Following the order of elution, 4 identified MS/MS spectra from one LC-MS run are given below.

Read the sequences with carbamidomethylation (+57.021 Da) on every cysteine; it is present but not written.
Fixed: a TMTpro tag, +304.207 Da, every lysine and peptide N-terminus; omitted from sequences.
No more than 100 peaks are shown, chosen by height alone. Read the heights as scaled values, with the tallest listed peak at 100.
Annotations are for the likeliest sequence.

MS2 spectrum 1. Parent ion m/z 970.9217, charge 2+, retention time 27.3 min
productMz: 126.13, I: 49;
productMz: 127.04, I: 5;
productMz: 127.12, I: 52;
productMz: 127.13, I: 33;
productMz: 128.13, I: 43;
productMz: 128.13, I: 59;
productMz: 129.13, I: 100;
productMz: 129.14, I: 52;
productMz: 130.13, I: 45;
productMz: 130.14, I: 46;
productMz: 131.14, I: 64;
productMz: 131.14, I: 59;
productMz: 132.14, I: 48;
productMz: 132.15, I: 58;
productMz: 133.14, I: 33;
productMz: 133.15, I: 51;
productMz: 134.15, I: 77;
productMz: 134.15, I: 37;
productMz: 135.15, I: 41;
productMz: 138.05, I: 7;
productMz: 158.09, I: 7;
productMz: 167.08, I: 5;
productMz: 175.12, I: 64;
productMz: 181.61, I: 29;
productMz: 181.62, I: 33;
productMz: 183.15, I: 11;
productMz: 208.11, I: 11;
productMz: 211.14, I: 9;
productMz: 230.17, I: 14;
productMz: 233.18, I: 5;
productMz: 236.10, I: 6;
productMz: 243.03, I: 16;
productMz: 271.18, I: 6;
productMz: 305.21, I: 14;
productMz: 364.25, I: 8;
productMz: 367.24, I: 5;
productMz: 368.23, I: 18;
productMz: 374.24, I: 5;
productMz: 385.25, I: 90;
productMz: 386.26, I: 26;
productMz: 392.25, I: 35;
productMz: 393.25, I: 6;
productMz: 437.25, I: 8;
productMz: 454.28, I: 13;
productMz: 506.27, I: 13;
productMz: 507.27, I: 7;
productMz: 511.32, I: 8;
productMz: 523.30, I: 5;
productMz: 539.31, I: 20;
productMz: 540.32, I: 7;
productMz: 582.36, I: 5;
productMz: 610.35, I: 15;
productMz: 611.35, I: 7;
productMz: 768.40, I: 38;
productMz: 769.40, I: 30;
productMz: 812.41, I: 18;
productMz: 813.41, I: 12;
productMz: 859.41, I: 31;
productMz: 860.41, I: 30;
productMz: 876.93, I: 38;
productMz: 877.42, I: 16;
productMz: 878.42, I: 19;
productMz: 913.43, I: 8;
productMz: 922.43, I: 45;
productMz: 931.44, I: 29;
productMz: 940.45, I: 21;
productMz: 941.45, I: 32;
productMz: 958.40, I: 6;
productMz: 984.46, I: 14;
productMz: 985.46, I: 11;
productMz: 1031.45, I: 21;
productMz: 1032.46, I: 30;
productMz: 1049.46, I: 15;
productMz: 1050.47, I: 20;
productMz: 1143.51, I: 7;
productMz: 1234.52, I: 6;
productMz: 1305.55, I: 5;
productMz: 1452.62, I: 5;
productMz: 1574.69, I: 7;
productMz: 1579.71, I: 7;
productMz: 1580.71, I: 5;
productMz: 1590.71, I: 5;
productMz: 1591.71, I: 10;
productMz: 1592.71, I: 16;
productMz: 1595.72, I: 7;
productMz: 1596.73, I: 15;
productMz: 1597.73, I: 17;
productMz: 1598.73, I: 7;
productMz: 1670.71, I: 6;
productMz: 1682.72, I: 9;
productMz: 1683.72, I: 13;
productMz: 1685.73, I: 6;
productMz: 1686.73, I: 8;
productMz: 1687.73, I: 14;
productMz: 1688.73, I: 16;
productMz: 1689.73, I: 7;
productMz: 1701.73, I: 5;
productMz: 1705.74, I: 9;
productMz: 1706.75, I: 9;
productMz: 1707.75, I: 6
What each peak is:
- y1, 175.12
- y3, 385.25
- b1, 392.25
- b2, 539.31
- b3, 610.35
- b5, 812.41
- b7, 984.46
- y1-NH3, 158.09
- y2-NH3, 271.18
- y3-H2O, 367.24
- y3-NH3, 368.23
- y4-H3PO4, 454.28
- y8-H3PO4, 859.41
- y10-H3PO4, 1031.45
- a1, 364.25
- a2, 511.32
- a3, 582.36
- intact tag, 305.21
- tag reporter, 126.13
- tag reporter, 127.12
- tag reporter, 127.13
- tag reporter, 128.13
- tag reporter, 128.13
- tag reporter, 129.13
- tag reporter, 129.14
- tag reporter, 130.13
- tag reporter, 130.14
- tag reporter, 131.14
- tag reporter, 131.14
- tag reporter, 132.14
- tag reporter, 132.15
- tag reporter, 133.14
- tag reporter, 133.15
- tag reporter, 134.15
- tag reporter, 134.15
- tag reporter, 135.15
- y3+i, 386.26
- b1+i, 393.25
- b2+i, 540.32
- b3+i, 611.35
- b5+i, 813.41
- y8-H3PO4+i, 860.41
- b7+i, 985.46
Proposed peptide: SFASDGDSGTCS[Phospho]PLR [99%]
Modified residues: phosphorylation on S12
Elemental formula: C70[13C]7H123N20[15N]2O32PS
Error: -1.0 ppm
Share of listed intensity explained: 65%

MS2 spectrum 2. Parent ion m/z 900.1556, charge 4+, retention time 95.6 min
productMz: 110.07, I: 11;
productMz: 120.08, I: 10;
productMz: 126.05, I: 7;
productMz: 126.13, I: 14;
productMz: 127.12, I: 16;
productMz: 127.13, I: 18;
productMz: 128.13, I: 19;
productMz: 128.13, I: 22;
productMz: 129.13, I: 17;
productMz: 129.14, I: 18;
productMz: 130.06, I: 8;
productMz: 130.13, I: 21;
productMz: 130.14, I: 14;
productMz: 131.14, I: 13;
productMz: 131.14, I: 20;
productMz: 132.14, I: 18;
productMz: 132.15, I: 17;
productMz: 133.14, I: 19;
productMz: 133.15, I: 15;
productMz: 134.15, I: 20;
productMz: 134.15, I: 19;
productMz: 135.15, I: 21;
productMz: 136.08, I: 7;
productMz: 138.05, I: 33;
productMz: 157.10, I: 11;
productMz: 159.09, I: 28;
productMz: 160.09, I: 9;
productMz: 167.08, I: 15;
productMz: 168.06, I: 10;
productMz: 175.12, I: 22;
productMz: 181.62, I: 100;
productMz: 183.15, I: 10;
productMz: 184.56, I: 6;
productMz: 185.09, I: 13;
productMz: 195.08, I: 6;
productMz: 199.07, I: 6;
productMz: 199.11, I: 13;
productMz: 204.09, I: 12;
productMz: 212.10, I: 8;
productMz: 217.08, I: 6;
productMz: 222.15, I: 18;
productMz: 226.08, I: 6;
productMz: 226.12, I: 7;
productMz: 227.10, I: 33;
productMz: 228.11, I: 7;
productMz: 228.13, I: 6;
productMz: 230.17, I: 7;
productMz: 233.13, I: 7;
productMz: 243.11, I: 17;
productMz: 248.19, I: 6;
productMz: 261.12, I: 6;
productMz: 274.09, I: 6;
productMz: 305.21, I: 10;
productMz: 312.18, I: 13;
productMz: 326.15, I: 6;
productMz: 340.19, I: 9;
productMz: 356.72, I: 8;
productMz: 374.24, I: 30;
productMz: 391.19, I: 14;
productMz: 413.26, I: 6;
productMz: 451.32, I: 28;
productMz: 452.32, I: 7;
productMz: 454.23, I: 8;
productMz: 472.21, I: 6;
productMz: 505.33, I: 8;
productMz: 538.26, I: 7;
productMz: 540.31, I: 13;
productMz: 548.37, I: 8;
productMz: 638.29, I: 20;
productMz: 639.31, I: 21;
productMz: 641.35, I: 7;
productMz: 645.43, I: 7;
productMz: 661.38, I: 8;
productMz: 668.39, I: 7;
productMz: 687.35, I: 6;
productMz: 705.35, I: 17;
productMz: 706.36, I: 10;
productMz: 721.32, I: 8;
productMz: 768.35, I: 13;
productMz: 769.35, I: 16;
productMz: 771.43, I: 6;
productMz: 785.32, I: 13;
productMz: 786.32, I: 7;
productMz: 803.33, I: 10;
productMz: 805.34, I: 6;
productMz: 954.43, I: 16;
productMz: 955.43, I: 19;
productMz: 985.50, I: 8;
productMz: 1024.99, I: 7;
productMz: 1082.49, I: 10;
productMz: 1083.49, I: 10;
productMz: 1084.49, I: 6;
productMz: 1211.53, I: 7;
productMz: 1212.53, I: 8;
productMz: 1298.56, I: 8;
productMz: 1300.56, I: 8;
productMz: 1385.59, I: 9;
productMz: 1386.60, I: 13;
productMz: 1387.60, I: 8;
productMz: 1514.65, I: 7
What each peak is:
- y1, 175.12
- y3, 391.19
- y4, 538.26
- y5, 639.31
- y6, 768.35
- y7, 954.43
- y8, 1082.49
- y9, 1211.53
- y10, 1298.56
- y11, 1385.59
- b1, 472.21
- b4, 803.33
- y4-NH3²⁺, 261.12
- y13-H2O²⁺, 805.34
- b3-H2O, 638.29
- b4-H3PO4, 705.35
- b4-H2O, 785.32
- int. PEL, 340.19
- int. PELN, 454.23
- immonium F, 120.08
- immonium W, 159.09
- intact tag, 305.21
- tag reporter, 126.13
- tag reporter, 127.12
- tag reporter, 127.13
- tag reporter, 128.13
- tag reporter, 128.13
- tag reporter, 129.13
- tag reporter, 129.14
- tag reporter, 130.13
- tag reporter, 130.14
- tag reporter, 131.14
- tag reporter, 131.14
- tag reporter, 132.14
- tag reporter, 132.15
- tag reporter, 133.14
- tag reporter, 133.15
- tag reporter, 134.15
- tag reporter, 134.15
- tag reporter, 135.15
- immonium W+i, 160.09
- b4-H3PO4+i, 706.36
- y6+i, 769.35
- b4-H2O+i, 786.32
- y7+i, 955.43
- y8+i, 1083.49
- y8+2i, 1084.49
- y9+i, 1212.53
- y11+i, 1386.60
- y11+2i, 1387.60
Proposed peptide: S[Phospho]PSM[Oxidation]PSLNQTWPELNQSSEQWETFSER picked at isotope +2 [90%]
Modified residues: phosphorylation on S1 and oxidation on M4
Elemental formula: C146[13C]7H229N38[15N]2O56PS
Share of listed intensity explained: 53%

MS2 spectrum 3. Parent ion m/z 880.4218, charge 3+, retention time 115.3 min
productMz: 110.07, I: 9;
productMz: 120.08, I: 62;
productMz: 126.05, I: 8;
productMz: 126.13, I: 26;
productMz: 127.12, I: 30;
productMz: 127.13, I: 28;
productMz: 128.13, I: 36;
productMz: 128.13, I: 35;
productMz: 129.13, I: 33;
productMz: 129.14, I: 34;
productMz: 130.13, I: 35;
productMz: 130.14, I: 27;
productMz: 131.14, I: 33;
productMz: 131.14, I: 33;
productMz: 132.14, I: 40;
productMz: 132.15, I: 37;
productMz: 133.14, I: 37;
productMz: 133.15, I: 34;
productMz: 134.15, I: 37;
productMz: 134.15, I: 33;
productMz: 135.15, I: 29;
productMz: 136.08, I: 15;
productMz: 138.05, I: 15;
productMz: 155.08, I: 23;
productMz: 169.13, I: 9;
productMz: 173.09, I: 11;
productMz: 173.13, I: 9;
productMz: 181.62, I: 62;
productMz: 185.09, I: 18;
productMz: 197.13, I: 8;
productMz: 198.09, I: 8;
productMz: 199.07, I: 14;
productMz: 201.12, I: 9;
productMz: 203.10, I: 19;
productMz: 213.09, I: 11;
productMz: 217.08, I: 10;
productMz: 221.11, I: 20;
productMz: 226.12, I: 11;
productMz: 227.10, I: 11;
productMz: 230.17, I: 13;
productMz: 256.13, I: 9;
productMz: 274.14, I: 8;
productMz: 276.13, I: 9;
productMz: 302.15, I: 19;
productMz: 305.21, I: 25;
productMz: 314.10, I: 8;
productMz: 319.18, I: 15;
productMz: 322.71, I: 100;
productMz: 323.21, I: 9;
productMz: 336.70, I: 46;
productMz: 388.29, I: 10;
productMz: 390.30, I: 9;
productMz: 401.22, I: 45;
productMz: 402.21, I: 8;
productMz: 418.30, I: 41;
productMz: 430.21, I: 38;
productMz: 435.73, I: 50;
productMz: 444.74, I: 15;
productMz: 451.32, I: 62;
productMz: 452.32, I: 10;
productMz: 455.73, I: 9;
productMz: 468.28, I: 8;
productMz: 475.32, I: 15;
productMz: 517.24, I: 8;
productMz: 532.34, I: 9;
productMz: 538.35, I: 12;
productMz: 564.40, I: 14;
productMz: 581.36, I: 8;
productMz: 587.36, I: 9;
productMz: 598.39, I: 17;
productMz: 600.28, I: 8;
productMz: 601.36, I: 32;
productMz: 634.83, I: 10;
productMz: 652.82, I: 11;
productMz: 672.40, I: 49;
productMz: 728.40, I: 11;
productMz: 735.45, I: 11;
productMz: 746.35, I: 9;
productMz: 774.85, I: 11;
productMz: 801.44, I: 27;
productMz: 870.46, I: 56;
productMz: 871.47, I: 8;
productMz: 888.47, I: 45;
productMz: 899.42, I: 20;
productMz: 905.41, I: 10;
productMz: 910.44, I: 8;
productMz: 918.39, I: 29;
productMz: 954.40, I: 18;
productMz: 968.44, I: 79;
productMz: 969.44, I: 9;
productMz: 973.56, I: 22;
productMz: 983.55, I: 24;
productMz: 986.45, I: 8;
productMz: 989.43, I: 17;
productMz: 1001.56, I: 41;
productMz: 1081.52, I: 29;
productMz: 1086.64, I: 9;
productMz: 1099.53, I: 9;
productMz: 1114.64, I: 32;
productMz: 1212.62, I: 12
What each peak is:
- y2, 221.11
- b1, 418.30
- b2, 475.32
- b3, 532.34
- b6, 899.42
- b7, 986.45
- b8, 1099.53
- b9, 1212.62
- y2-H2O, 203.10
- y3-H2O, 274.14
- b4-H3PO4, 601.36
- b5-H3PO4, 672.40
- b6-H3PO4, 801.44
- b7-H3PO4, 888.47
- b7-H2O, 968.44
- b8-H3PO4, 1001.56
- b8-H2O, 1081.52
- b9-H3PO4, 1114.64
- a1, 390.30
- int. PGF, 302.15
- int. PGFQ, 430.21
- int. PGFQS, 517.24
- immonium F, 120.08
- intact tag, 305.21
- tag reporter, 126.13
- tag reporter, 127.12
- tag reporter, 127.13
- tag reporter, 128.13
- tag reporter, 128.13
- tag reporter, 129.13
- tag reporter, 129.14
- tag reporter, 130.13
- tag reporter, 130.14
- tag reporter, 131.14
- tag reporter, 131.14
- tag reporter, 132.14
- tag reporter, 132.15
- tag reporter, 133.14
- tag reporter, 133.15
- tag reporter, 134.15
- tag reporter, 134.15
- tag reporter, 135.15
- b7-H2O+i, 969.44
Proposed peptide: LGGS[Phospho]AESLIPGFQSTQGDAFATT [90%]
Modified residues: phosphorylation on S4
Elemental formula: C106[13C]7H177N26[15N]2O42P
Error: -2.0 ppm
Share of listed intensity explained: 55%

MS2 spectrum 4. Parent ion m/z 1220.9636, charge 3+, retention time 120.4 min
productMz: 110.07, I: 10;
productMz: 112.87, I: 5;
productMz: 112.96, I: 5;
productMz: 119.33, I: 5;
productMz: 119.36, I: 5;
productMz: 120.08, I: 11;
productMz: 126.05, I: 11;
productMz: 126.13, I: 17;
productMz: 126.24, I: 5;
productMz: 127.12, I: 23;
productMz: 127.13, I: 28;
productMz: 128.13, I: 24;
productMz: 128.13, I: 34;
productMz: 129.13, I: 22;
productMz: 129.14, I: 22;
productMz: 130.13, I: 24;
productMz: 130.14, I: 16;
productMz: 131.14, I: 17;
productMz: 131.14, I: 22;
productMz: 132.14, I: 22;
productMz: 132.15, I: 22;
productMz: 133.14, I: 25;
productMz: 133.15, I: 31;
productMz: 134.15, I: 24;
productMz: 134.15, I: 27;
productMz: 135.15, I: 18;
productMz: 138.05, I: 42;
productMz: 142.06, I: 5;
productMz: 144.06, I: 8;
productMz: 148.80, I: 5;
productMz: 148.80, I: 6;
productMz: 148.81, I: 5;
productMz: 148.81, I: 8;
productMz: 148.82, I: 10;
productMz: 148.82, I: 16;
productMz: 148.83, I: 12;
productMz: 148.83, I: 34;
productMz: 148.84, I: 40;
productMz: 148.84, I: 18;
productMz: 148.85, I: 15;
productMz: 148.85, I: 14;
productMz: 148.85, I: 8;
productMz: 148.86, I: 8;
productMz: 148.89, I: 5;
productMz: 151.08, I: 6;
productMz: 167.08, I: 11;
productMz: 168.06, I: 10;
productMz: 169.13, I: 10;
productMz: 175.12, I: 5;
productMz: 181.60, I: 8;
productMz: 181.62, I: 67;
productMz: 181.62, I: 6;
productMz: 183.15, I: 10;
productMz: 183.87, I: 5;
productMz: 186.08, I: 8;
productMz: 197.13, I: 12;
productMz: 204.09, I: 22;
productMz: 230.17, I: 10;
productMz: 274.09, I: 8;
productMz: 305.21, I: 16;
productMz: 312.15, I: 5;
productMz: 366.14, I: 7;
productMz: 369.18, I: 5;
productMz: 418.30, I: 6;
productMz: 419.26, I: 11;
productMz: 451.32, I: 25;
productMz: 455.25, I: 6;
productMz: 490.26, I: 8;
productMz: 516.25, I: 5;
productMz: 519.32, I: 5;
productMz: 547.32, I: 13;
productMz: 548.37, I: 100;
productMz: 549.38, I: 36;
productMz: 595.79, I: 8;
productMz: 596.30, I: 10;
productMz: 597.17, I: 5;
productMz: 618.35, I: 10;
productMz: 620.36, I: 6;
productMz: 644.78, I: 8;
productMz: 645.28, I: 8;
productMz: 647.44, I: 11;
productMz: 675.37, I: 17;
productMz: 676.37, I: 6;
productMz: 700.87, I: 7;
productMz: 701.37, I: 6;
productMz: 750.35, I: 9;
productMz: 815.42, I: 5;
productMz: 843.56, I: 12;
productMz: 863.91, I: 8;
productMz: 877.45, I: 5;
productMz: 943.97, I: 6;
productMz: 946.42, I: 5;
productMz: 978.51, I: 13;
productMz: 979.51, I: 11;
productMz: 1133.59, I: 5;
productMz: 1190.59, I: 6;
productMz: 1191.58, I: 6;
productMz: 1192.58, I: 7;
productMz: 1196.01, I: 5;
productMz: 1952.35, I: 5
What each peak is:
- y1, 451.32
- y2, 548.37
- y3, 647.44
- y5, 843.56
- b1, 419.26
- b3, 547.32
- b4, 618.35
- b5, 675.37
- b7²⁺, 455.25
- b10²⁺, 644.78
- b14²⁺, 863.91
- b8-H3PO4, 978.51
- b10-H3PO4, 1190.59
- b10-H3PO4²⁺, 595.79
- b12-H3PO4²⁺, 700.87
- a3, 519.32
- immonium H, 110.07
- immonium F, 120.08
- intact tag, 305.21
- tag reporter, 126.13
- tag reporter, 127.12
- tag reporter, 127.13
- tag reporter, 128.13
- tag reporter, 128.13
- tag reporter, 129.13
- tag reporter, 129.14
- tag reporter, 130.13
- tag reporter, 130.14
- tag reporter, 131.14
- tag reporter, 131.14
- tag reporter, 132.14
- tag reporter, 132.15
- tag reporter, 133.14
- tag reporter, 133.15
- tag reporter, 134.15
- tag reporter, 134.15
- tag reporter, 135.15
- y2+i, 549.38
- b10-H3PO4²⁺+i, 596.30
- b10²⁺+i, 645.28
- b5+i, 676.37
- b12-H3PO4²⁺+i, 701.37
- b8-H3PO4+i, 979.51
- b10-H3PO4+i, 1191.58
- b10-H3PO4+2i, 1192.58
Proposed peptide: NGAAGPHS[Phospho]PDPLLDEQAFGDLTDLPVVPK picked at isotope +2 [90%]
Modified residues: phosphorylation on S8
Elemental formula: C148[13C]14H255N36[15N]4O53P
Share of listed intensity explained: 58%

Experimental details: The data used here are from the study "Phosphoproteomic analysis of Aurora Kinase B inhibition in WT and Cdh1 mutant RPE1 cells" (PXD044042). Sample origin: Homo sapiens. The sample: strain: RPE1; material: cells; tmt mix: wild type and Cdh1 mutant, barasertib and untreated. Protein cleavage by trypsin. Spectra from Orbitrap Eclipse, fragmentation method HCD.